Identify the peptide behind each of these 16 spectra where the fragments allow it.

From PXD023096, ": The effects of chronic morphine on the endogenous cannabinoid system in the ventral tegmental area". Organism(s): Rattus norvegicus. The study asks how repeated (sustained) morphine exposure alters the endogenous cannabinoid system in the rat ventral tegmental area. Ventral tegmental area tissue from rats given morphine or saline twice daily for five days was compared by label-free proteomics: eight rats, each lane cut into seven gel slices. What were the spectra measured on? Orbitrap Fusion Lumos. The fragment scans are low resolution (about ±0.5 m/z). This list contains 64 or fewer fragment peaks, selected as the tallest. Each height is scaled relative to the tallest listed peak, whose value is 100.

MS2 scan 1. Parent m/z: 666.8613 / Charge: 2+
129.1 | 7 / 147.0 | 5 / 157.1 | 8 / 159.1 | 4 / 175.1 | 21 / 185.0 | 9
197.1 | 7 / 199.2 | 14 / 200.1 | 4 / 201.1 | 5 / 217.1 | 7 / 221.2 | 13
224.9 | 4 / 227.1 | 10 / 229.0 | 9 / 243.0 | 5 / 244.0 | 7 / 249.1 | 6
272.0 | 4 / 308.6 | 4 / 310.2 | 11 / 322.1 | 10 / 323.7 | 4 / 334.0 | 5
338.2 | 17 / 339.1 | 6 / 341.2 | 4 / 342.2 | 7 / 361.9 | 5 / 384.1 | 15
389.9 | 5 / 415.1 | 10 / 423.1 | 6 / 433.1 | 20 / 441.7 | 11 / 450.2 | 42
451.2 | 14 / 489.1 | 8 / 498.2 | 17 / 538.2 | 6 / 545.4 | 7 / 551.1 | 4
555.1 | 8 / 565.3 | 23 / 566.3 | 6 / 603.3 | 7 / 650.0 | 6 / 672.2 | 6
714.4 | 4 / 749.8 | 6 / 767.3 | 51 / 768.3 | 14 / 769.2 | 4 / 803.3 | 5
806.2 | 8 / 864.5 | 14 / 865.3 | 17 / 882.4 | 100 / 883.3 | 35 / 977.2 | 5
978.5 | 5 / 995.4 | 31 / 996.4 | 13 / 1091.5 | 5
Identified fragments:
y1 +R: 175.1
y2 +F: 322.1
y3 +K: 450.2
y4 +D: 565.3
y6 +TT: 767.3
y6^2+: 384.1
y7 +D: 882.4
y7^2+: 441.7
y8 +L: 995.4
y8^2+: 498.2
b2 +[Ammonia-loss]-QL: 224.9
b3 +L: 338.2
b4 +L: 451.2
y1-18: 157.1
y8-17: 978.5
y9-17: 1091.5
a2: 197.1
a3: 310.2
a5: 538.2
b4-18 or y3-17: 433.1
b8-18 or y7-17: 865.3
y8 M+1: 996.4
Top candidate: [Ammonia-loss]-QLLLDTTDKFR
Conf.: almost certain

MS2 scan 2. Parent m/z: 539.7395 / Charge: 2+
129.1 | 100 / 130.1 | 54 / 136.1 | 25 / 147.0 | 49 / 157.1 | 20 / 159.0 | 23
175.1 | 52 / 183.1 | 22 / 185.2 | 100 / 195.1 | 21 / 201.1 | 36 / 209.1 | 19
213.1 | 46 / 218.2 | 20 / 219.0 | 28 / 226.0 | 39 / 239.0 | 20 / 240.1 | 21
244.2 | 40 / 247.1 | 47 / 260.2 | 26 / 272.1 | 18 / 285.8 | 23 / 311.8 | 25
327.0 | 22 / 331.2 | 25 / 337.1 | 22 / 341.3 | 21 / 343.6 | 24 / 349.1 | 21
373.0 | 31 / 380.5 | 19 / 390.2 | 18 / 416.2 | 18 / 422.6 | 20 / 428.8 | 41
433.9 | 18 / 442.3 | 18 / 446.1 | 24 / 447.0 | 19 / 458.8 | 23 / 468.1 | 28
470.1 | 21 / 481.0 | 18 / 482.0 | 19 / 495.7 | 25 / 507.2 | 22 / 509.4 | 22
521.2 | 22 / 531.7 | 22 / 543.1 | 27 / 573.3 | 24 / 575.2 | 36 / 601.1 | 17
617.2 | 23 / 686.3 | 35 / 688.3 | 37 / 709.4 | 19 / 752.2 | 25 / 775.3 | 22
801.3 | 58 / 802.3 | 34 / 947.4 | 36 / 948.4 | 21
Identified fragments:
y1 +K: 147.0
y3 +SP: 331.2
y4 +D: 446.1
y5 +E: 575.2
y6 +L: 688.3
b2 +AG: 129.1
b4-18: 373.0
b3-18 or y2-18: 226.0
y2 or b3: 244.2
Top candidate: AGDM[Oxidation]LEDSPK
Conf.: almost certain

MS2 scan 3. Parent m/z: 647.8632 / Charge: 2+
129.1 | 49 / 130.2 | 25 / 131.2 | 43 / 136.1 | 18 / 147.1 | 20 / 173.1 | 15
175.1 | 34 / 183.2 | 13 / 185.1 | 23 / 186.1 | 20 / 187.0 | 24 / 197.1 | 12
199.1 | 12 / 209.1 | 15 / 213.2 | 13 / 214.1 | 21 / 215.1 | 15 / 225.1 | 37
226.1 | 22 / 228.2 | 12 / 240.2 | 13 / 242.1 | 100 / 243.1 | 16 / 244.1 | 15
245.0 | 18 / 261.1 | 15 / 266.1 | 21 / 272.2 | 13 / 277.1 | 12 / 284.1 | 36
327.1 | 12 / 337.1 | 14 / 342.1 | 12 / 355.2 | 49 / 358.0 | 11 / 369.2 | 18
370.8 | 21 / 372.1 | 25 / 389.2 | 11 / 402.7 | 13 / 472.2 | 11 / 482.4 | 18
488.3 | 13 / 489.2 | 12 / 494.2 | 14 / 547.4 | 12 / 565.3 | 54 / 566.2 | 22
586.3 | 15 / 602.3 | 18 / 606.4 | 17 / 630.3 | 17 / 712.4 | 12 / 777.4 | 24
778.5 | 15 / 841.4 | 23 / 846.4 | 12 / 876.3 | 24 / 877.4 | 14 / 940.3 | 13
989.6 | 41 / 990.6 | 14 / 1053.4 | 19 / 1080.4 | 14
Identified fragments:
y1 +K: 147.1
y2 +H: 284.1
y5 +PLA: 565.3
y6 +M[Oxidation]: 712.4
y7 +E: 841.4
y9 +LV: 1053.4
b2 +LQ: 242.1
y1-18: 129.1
y2-18: 266.1
b2-17: 225.1
a2: 214.1
a3: 327.1
y3-18 or b3-18: 337.1
y3 or b3: 355.2
y8 or b8: 940.3
y5 M+1: 566.2
Top candidate: LQLVEM[Oxidation]PLAHK
Conf.: almost certain

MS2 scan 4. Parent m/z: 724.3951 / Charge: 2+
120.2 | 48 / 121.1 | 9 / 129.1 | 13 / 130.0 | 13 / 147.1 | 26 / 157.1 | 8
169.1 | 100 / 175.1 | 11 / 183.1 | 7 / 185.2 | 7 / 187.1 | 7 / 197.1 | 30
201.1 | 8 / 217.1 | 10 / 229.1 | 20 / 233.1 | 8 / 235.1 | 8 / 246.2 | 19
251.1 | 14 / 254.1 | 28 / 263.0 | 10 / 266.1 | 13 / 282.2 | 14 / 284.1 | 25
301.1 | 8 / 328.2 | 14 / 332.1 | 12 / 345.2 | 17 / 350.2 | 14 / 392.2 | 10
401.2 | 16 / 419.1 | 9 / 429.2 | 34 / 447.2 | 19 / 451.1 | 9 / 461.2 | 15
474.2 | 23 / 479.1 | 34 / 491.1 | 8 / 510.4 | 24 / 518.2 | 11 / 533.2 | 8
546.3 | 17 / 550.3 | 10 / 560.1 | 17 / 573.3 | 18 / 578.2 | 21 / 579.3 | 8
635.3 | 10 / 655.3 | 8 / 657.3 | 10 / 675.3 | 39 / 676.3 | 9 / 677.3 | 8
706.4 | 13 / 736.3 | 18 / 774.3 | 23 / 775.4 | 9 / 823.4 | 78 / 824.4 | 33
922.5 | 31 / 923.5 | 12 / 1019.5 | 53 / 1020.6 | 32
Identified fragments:
y1 +K: 147.1
y2 +V: 246.2
y3 +V: 345.2
y4 +E: 474.2
y5 +V: 573.3
y6 +Y: 736.3
y7 +S: 823.4
y8 +V: 922.5
y9 +P: 1019.5
y9^2+: 510.4
b2 +[Ammonia-loss]-QG: 169.1
b3 +I: 282.2
b4 +F: 429.2
y1-18: 129.1
y1-17: 130.0
y2-17: 229.1
y3-17: 328.2
a3: 254.1
a4: 401.2
imm F: 120.2
y7 M+1: 824.4
y8 M+1: 923.5
y9 M+1: 1020.6
Top candidate: [Ammonia-loss]-QGIFPVSYVEVVK
Conf.: almost certain

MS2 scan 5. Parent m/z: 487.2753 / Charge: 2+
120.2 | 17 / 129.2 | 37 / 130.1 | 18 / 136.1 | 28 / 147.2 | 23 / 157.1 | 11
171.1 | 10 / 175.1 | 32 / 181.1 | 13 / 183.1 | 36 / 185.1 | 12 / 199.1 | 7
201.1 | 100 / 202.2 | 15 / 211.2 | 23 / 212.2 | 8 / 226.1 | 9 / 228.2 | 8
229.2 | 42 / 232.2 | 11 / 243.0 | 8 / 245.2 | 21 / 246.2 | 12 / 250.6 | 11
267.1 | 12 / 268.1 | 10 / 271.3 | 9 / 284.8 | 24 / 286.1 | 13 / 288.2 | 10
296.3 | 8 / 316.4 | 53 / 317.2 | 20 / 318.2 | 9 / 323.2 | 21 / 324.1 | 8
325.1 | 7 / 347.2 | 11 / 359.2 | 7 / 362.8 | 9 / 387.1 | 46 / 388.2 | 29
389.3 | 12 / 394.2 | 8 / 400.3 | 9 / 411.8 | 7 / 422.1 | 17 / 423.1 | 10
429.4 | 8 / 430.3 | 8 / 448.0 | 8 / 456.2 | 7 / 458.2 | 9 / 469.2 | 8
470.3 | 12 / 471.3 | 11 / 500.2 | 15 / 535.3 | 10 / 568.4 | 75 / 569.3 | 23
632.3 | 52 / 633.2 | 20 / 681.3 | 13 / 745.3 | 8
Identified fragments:
y1 +K: 147.2
y5: 535.3
y6 +P: 632.3
y7 +I: 745.3
b2 +EV: 229.2
y1-18: 129.2
y2-18: 228.2
b2-18: 211.2
b5-18: 568.4
a2: 201.1
b5-18 M+1: 569.3
y6 M+1: 633.2
Top candidate: EVIPM[Oxidation]AAVK
Conf.: almost certain

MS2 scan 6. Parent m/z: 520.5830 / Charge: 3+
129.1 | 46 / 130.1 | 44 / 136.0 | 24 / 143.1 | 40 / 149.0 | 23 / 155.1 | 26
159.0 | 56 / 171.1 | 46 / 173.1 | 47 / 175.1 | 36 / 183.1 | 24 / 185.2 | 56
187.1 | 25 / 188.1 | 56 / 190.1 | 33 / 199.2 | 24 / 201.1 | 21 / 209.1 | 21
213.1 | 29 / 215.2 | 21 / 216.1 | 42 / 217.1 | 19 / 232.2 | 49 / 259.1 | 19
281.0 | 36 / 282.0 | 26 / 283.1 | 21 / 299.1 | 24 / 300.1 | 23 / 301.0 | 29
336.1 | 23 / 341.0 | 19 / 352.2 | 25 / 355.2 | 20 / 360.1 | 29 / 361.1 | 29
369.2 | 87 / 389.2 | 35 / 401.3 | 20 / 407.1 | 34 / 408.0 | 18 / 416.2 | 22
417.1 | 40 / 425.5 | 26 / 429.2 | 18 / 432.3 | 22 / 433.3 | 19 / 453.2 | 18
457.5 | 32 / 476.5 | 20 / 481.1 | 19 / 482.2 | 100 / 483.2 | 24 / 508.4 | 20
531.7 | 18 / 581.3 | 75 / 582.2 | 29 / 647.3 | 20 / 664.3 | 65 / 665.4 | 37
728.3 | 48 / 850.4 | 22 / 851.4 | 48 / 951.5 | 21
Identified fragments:
y1 +R: 175.1
y2 +G: 232.2
y3 +H: 369.2
y3^2+: 185.2
y4 +I: 482.2
y5 +V: 581.3
y6 +M[Oxidation]: 728.3
y7^2+ +W: 457.5
y8^2+ +T: 508.4
y10^3+ +EE: 425.5
b2 +NT: 216.1
b4 +AE: 416.2
b7^2+ +ETW: 417.1
a2: 188.1
a3: 259.1
imm W: 159.0
y4 M+1: 483.2
y5 M+1: 582.2
Top candidate: NTAEETWM[Oxidation]VIHGR
Conf.: almost certain

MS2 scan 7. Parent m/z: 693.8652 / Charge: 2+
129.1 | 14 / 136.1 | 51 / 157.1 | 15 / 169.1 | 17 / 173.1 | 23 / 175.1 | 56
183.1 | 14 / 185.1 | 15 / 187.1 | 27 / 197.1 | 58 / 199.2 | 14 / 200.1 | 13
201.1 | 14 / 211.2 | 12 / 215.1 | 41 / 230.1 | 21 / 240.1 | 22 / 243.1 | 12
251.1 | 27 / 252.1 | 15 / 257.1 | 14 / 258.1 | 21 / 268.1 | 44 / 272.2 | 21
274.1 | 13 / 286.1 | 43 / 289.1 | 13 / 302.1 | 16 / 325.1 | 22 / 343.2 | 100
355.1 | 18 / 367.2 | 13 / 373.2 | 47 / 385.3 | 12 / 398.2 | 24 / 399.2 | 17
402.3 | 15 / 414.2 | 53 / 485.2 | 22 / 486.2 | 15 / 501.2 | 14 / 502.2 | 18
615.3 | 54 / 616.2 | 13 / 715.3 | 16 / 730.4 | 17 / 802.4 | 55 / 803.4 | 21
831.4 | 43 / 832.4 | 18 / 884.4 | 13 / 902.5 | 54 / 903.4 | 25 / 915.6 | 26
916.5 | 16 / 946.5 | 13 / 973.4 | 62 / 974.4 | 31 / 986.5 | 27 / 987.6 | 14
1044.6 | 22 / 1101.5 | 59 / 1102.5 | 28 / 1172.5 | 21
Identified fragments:
y1 +R: 175.1
y2 +V: 274.1
y3 +V: 373.2
y4 +E: 502.2
y5 +L: 615.3
y6 +D: 730.4
y7 +T: 831.4
y8 +A: 902.5
y9 +A: 973.4
y10 +A: 1044.6
y11 +G: 1101.5
y12 +A: 1172.5
b2 +[Acetyl]-AT: 215.1
b3 +A: 286.1
b4 +G: 343.2
b5 +A: 414.2
b6 +A: 485.2
y1-18: 157.1
y2-17: 257.1
y3-18: 355.1
y8-18: 884.4
b2-18: 197.1
b3-18: 268.1
b4-18: 325.1
a2: 187.1
a3: 258.1
y5 M+1: 616.2
y7 M+1: 832.4
y8 M+1: 903.4
y9 M+1: 974.4
y11 M+1: 1102.5
Top candidate: [Acetyl]-ATAGAAATDLEVVR
Conf.: almost certain

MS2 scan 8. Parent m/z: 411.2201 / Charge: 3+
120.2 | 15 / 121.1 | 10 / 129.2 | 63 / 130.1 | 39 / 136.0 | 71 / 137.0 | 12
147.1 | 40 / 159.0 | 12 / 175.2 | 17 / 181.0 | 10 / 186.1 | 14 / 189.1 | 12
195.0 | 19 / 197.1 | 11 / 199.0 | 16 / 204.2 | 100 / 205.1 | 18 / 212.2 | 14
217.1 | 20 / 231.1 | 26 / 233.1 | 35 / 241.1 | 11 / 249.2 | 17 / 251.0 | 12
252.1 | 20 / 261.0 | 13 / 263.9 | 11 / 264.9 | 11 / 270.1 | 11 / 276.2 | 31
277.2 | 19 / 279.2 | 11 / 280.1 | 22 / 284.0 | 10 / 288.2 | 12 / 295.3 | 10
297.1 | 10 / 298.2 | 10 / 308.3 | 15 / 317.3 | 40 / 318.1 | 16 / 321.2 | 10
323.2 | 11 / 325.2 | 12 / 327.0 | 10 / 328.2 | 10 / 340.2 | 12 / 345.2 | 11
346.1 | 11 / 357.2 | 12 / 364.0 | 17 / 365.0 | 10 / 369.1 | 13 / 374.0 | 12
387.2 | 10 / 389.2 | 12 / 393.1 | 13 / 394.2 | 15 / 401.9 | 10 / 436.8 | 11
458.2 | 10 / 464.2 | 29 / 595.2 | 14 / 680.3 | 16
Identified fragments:
y1 +K: 147.1
y2 +G: 204.2
y3 +L: 317.3
y4 +F: 464.2
y5^2+ +E: 297.1
y6 +S: 680.3
b2 +M[Oxidation]K: 276.2
b3 +L: 389.2
y1-18: 129.2
imm F: 120.2
imm Y: 136.0
Top candidate: M[Oxidation]KLYSEFLGK
Conf.: almost certain

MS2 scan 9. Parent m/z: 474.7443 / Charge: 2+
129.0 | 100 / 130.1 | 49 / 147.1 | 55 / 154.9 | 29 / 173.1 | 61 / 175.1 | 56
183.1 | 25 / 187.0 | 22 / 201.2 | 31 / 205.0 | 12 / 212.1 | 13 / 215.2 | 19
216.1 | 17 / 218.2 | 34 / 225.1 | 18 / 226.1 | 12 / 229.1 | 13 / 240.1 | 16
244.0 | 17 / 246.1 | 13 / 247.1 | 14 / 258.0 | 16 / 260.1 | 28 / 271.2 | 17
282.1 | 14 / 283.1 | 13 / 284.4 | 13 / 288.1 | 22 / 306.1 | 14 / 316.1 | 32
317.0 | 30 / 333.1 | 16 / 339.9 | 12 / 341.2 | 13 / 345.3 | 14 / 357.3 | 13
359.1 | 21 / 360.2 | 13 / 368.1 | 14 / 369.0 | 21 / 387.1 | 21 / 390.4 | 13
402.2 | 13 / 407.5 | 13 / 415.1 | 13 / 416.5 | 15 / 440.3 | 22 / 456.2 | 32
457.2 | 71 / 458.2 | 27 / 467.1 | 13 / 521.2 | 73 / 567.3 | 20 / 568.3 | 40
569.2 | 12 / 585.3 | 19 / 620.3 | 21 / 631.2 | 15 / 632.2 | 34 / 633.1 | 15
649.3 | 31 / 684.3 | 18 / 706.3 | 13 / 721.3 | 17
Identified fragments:
y1 +K: 147.1
y2 +A: 218.2
y5 +GM[Oxidation]V: 521.2
y6 +Q: 649.3
b2 +EA: 201.2
b6: 632.2
y1-18: 129.0
b2-18: 183.1
b3-18: 282.1
a2: 173.1
b6 M+1: 633.1
Top candidate: EAVQGM[Oxidation]VAK
Conf.: almost certain

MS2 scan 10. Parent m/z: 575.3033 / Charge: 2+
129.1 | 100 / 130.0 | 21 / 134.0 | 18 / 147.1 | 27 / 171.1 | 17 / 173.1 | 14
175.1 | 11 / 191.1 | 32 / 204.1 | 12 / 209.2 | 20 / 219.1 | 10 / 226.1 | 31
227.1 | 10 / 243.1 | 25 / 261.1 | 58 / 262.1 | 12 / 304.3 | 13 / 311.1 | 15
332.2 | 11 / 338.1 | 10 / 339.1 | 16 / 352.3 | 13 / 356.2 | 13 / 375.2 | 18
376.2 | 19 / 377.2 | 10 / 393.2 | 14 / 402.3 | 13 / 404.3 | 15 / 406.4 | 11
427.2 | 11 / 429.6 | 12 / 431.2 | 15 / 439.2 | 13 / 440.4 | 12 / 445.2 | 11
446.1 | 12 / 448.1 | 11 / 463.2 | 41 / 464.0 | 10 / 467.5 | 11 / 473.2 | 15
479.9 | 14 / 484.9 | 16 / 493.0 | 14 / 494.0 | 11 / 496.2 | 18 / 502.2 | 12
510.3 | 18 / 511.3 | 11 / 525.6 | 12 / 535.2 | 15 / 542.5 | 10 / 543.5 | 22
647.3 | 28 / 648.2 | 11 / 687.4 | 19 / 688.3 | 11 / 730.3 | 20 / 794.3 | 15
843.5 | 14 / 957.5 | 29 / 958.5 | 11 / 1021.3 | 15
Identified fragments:
y1 +K: 147.1
y2 +G: 204.1
y3 +G: 261.1
y4 +D: 376.2
y5 +S: 463.2
y7 +AL: 647.3
y8 +M[Oxidation]: 794.3
y10 +NI: 1021.3
b2 +KN: 243.1
b3 +I: 356.2
b6 +M[Oxidation]AL: 687.4
y1-18: 129.1
y5-17: 446.1
b2-17: 226.1
b3-18: 338.1
b3-17: 339.1
y5 M+1: 464.0
y7 M+1: 648.2
b6 M+1: 688.3
Top candidate: KNIM[Oxidation]ALSDGGK
Conf.: almost certain

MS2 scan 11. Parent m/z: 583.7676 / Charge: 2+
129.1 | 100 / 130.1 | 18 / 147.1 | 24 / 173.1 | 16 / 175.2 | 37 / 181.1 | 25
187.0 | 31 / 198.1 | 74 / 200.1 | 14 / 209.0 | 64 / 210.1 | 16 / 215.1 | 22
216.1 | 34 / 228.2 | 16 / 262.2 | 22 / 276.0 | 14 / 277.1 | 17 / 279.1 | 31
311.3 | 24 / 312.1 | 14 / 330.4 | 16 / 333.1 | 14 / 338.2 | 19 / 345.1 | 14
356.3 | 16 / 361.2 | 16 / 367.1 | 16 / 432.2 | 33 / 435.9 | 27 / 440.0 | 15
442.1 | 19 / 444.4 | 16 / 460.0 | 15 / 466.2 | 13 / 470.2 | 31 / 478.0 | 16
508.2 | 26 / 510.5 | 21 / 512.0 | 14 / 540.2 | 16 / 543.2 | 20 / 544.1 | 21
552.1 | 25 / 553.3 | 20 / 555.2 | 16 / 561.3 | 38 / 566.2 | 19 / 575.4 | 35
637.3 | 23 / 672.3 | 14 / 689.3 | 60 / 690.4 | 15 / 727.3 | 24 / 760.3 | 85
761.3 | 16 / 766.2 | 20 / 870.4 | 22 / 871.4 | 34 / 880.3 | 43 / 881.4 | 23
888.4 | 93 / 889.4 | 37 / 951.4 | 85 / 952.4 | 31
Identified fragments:
y1 +R: 175.2
y2 +S: 262.2
y3 +V: 361.2
y4 +A: 432.2
y5 +E: 561.3
y6 +Q: 689.3
y6^2+: 345.1
y7 +A: 760.3
y8 +Q: 888.4
y9^2+ +M: 510.5
b2 +M[Oxidation]M: 279.1
b4 +QA: 478.0
y5-18: 543.2
y6-17: 672.3
y8-18: 870.4
b4-18: 460.0
y6 M+1: 690.4
y7 M+1: 761.3
y8 M+1: 889.4
Top candidate: M[Oxidation]MQAQEAVSR
Conf.: more likely than not
Close rivals: MM[Oxidation]QAQEAVSR - less likely
The peaks do not settle the modification site.

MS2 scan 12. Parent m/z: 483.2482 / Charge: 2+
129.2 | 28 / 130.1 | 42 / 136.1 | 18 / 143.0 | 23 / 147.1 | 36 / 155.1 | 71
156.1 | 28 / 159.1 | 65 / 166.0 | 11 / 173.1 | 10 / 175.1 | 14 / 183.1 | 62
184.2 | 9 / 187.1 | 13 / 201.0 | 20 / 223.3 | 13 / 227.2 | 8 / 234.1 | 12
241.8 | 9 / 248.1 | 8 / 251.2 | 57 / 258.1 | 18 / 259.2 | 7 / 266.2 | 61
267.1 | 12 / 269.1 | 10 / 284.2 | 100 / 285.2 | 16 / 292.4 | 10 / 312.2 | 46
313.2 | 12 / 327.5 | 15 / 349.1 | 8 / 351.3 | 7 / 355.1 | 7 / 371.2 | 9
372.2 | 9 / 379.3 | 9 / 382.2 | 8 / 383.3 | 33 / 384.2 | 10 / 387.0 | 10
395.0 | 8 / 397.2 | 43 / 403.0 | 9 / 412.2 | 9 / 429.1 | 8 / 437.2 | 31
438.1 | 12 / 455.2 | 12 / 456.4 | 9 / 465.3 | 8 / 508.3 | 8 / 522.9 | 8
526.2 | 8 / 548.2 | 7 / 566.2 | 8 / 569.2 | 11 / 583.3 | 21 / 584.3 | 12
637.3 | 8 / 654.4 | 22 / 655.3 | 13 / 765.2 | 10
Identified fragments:
y1 +K: 147.1
y3 +LH: 397.2
y4 +W: 583.3
y4^2+: 292.4
y5 +A: 654.4
b2 +[Ammonia-loss]-QA: 183.1
b3 +E: 312.2
b5 +AW: 569.2
y1-17: 130.1
y2-18: 266.2
y3-18: 379.3
y4-17: 566.2
y5-17: 637.3
b2-17: 166.0
a2: 155.1
a4: 355.1
y2 or a3: 284.2
b4 or y6-18^2+: 383.3
imm W: 159.1
Top candidate: [Ammonia-loss]-QAEAWLHK
Conf.: almost certain

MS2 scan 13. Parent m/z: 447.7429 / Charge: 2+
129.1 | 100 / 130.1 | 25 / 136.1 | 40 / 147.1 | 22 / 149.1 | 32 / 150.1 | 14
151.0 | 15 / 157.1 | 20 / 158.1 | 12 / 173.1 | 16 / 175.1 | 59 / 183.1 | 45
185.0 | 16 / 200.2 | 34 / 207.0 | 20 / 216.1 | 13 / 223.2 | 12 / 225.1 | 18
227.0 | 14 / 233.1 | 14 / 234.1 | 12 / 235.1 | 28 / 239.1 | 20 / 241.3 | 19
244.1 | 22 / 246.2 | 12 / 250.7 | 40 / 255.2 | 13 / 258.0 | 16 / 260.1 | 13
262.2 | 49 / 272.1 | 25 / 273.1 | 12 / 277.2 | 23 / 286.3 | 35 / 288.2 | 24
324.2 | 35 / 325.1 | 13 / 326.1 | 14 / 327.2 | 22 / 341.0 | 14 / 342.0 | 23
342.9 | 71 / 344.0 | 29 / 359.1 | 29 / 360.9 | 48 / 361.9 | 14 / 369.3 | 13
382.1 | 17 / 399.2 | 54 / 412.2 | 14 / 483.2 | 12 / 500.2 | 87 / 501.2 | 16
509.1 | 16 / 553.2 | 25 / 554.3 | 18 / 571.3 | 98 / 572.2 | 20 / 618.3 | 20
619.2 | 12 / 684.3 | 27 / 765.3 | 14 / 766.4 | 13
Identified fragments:
y1 +R: 175.1
y2 +S: 262.2
y3 +H: 399.2
y4 +T: 500.2
y4^2+: 250.7
y5 +A: 571.3
y5^2+: 286.3
y6 +L: 684.3
y6^2+: 342.9
b3 +[Ammonia-loss]-QVL: 324.2
b7^2+: 360.9
y1-18: 157.1
y2-18: 244.1
y4-17: 483.2
y5-18: 553.2
a2: 183.1
y4 M+1: 501.2
y5 M+1: 572.2
Top candidate: [Ammonia-loss]-QVLATHSR
Conf.: almost certain

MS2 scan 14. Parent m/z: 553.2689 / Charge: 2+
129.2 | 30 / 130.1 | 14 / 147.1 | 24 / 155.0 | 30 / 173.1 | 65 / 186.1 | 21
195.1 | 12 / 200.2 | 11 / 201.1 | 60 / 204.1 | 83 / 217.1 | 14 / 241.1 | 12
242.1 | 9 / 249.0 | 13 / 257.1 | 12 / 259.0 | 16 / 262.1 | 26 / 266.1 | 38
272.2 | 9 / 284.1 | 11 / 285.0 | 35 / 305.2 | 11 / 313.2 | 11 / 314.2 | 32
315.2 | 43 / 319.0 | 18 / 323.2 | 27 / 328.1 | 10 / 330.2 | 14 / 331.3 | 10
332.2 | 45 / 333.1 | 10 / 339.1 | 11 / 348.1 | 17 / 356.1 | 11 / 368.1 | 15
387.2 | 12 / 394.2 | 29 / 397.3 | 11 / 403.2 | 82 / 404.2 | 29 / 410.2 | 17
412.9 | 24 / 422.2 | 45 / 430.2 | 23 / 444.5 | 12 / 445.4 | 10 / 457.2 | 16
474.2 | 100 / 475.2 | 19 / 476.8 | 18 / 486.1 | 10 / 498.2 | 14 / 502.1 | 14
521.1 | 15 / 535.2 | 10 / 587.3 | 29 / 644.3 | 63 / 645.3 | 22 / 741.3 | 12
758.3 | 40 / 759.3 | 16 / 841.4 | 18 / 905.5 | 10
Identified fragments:
y1 +K: 147.1
y2 +G: 204.1
y3 +Q: 332.2
y4 +A: 403.2
y5 +A: 474.2
y6 +L: 587.3
y7 +G: 644.3
y8 +N: 758.3
y9 +M[Oxidation]: 905.5
b2 +AE: 201.1
b3 +M[Oxidation]: 348.1
y2-18: 186.1
y3-18: 314.2
y3-17: 315.2
y5-17: 457.2
b3-18: 330.2
b5-17: 502.1
a2: 173.1
y4 M+1: 404.2
y5 M+1: 475.2
y7 M+1: 645.3
y8 M+1: 759.3
Top candidate: AEM[Oxidation]NGLAAQGK
Conf.: almost certain

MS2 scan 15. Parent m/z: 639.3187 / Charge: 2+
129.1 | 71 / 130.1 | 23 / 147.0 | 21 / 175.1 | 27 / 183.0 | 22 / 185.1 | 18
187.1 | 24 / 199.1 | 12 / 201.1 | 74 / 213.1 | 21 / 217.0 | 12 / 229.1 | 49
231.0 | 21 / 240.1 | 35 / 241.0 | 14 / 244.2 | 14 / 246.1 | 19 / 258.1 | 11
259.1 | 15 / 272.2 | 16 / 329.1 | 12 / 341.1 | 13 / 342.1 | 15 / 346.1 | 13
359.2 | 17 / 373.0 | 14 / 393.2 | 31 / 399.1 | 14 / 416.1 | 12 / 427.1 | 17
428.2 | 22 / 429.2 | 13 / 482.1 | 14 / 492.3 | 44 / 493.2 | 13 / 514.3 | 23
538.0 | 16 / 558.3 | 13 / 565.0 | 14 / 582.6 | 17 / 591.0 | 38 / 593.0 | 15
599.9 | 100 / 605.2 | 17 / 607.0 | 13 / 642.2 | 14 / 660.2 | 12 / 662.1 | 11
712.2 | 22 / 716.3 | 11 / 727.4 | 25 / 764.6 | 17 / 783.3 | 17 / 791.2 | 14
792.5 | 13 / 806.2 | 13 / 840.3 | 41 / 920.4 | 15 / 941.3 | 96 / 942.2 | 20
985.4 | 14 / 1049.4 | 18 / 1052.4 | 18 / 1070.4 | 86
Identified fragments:
y1 +K: 147.0
y2 +V: 246.1
y3 +M[Oxidation]: 393.2
y4 +V: 492.3
y5 +I: 605.2
y8 +EGE: 920.4
y9 +E: 1049.4
b2 +VE: 229.1
y1-18: 129.1
a2: 201.1
y4 M+1: 493.2
Top candidate: VEEEGEIVM[Oxidation]VK
Conf.: almost certain

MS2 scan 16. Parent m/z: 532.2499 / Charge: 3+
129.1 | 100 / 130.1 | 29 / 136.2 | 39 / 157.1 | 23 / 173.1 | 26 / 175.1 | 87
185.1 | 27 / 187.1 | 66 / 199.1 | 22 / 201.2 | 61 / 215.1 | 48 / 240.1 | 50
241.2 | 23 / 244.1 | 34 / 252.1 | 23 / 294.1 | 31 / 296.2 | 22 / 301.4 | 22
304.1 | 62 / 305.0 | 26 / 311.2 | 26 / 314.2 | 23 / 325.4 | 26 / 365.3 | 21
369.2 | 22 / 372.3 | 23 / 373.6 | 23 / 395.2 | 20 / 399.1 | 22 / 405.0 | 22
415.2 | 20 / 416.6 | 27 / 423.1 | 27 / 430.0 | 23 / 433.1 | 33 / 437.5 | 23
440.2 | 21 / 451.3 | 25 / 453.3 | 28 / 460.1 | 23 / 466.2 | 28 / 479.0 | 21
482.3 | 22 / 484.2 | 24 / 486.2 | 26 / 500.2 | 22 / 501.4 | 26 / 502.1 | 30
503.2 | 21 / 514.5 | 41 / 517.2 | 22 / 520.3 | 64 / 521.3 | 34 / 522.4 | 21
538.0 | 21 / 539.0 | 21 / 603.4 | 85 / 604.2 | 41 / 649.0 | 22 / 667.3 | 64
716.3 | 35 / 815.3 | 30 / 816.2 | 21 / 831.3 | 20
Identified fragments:
y1 +R: 175.1
y2 +E: 304.1
y3 +E: 433.1
y4 +S: 520.3
y5 +M[Oxidation]: 667.3
b4: 500.2
b7 +AED: 815.3
y3-18: 415.2
b2-18: 240.1
Top candidate: EKELAEDIM[Oxidation]SEER
Conf.: almost certain